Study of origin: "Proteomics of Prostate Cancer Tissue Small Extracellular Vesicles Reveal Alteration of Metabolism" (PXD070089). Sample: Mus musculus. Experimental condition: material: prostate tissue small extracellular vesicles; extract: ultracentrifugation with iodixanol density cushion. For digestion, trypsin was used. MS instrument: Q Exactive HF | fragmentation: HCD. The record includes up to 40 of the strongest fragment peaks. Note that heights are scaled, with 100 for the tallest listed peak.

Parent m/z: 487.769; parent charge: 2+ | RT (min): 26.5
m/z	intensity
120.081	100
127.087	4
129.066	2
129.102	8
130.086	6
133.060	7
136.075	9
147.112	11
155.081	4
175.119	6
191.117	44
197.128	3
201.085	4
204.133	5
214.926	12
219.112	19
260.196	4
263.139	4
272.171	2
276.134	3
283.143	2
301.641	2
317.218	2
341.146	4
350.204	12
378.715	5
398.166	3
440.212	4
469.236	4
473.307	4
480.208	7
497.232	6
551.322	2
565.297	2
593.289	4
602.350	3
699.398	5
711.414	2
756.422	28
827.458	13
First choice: FAGPENVIK
Match confidence: 99%
Next best: none in contention
Monoisotopic mass: 973.5233 Da
Intensity explained: 77%
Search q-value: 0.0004
Source protein: Serine protease inhibitor kazal-like protein, minor form (Spinkl, Q8CEK3)
Position in protein: 27-35
Precursor neutral mass: 973.523 Da
Order not shown by the fragments: N6-V7
Peak identities:
120.081	100	Imm-F
127.087	4	internal-GP-CO
129.066	2	internal-AG
129.102	8	y1-H2O
130.086	6	y1-NH3
133.060	7	unassigned
136.075	9	unassigned
147.112	11	y1
155.081	4	internal-GP
175.119	6	unassigned
191.117	44	a2
197.128	3	unassigned
201.085	4	unassigned
204.133	5	unassigned
214.926	12	unassigned
219.112	19	b2
260.196	4	y2
263.139	4	unassigned
272.171	2	unassigned
276.134	3	b3
283.143	2	unassigned
301.641	2	unassigned
317.218	2	unassigned
341.146	4	internal-PEN
350.204	12	y6++
378.715	5	y7++
398.166	3	internal-GPEN
440.212	4	internal-PENV
469.236	4	unassigned
473.307	4	y4
480.208	7	unassigned
497.232	6	unassigned
551.322	2	unassigned
565.297	2	unassigned
593.289	4	unassigned
602.350	3	y5
699.398	5	y6
711.414	2	unassigned
756.422	28	y7
827.458	13	y8